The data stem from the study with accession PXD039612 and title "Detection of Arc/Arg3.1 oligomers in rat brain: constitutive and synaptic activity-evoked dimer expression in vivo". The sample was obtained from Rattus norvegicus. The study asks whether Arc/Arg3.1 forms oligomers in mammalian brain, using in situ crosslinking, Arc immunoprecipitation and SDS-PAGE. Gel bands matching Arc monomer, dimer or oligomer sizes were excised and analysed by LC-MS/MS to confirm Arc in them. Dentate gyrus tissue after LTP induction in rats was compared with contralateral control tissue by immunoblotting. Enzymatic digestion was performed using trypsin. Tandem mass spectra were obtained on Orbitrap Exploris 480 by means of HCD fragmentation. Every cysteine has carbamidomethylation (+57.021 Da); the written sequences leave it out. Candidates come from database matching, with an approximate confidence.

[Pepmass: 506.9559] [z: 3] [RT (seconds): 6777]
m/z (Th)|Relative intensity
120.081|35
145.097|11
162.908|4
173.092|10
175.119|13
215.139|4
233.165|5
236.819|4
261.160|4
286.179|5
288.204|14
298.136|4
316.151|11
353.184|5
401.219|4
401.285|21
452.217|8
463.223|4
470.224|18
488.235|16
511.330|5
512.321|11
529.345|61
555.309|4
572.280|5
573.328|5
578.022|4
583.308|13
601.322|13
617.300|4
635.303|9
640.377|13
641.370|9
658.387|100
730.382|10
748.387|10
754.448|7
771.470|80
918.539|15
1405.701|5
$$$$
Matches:
1. TALSDLFLEQLLR	high, 99%
Modified residues: none; Elemental formula: C69H115N17O21; Precursor error: +0.3 ppm; Backbone bonds with an ion: 10 of 12; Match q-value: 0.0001; Organism: Rattus norvegicus
Fragment annotation: Imm-F at 120.081 | a2 at 145.097 | b2 at 173.092 | y1 at 175.119 | int LF-CO at 233.165 | int LF at 261.160 | b3 at 286.179 | y2 at 288.204 | int LSD at 316.151 | y3 at 401.285 | b5-H2O at 470.224 | b5 at 488.235 | y4-NH3 at 512.321 | y4 at 529.345 | a6 at 573.328 | b6-H2O at 583.308 | b6 at 601.322 | y5-H2O at 640.377 | y5 at 658.387 | b7-H2O at 730.382 | b7 at 748.387 | y6-NH3 at 754.448 | y6 at 771.470 | y7 at 918.539